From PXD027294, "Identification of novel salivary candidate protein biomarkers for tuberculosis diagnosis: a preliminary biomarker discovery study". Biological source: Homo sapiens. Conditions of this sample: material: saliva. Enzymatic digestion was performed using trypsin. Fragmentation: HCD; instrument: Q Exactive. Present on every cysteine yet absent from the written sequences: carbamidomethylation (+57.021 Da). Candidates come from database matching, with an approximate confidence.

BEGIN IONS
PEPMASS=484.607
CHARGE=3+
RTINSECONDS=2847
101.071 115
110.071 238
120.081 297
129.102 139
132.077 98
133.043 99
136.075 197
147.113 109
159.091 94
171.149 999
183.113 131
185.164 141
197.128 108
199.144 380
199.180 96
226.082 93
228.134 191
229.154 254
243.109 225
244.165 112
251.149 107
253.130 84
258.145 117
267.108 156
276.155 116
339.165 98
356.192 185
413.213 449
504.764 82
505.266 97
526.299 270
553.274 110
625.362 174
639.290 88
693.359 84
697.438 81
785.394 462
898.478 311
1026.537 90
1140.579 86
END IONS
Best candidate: VVLNQLCVLHEK
Estimated confidence: 99%
PTMs: only the fixed ones
Calculated monoisotopic mass: 1450.7966 Da
Explained intensity: 71%
Backbone bonds with an ion: 10 of 11
Taxon: Homo sapiens
Order not shown by the fragments: none
Annotation:
imm. Q: 101.07
imm. H: 110.07
y1-H2O: 129.10
imm. C(cam): 133.04
y1: 147.11
a2: 171.15
b2: 199.14
int(LN): 228.13
int(NQ): 243.11
int(LH): 251.15
y2-H2O: 258.15
int(HE): 267.11
y2: 276.16
int(LNQ): 356.19
y3: 413.21
y8-H2O^2+: 504.76
y8-H2O^2+ iso1: 505.27
y4: 526.30
y5: 625.36
y6: 785.39
y7: 898.48
y8: 1026.54
y9: 1140.58